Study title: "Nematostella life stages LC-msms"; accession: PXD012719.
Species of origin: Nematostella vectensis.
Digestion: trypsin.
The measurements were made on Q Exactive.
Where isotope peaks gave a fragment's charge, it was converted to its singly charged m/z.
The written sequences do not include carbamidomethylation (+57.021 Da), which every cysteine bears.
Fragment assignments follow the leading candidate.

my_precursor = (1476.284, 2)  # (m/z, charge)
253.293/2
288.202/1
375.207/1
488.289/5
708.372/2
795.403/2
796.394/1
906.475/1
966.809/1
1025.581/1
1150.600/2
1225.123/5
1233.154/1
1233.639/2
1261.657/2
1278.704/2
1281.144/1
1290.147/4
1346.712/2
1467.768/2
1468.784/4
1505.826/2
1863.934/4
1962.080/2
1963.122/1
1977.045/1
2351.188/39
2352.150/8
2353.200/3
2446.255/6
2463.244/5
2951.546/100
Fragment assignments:
ion	m/z
y2 +LR	288.20
y6	708.37
y7 +S	795.40
y10 +ELL	1150.60
y11 +K	1278.70
y13 +QV	1505.83
y16 +NED	1863.93
y17 +L	1977.05
y20 +PNY	2351.19
b5	488.29
y11-NH3	1261.66
y21-H2O	2446.26
y23-NH3++	1281.14
precursor-NH3++	1467.77
precursor	2951.55
Best hit: IFIGGLPNYLNEDQVKELLSSFGELR, 90%
Mods: none | Formula: C135H211N33O41 | Bond coverage: 10 of 25 | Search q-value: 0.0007 | Measured neutral mass: 2950.553 Da | Order not shown by the fragments: I1-G5, P7-Y9, N11-D13, Q14-V15, E17-L19, S21-E24, L25-R26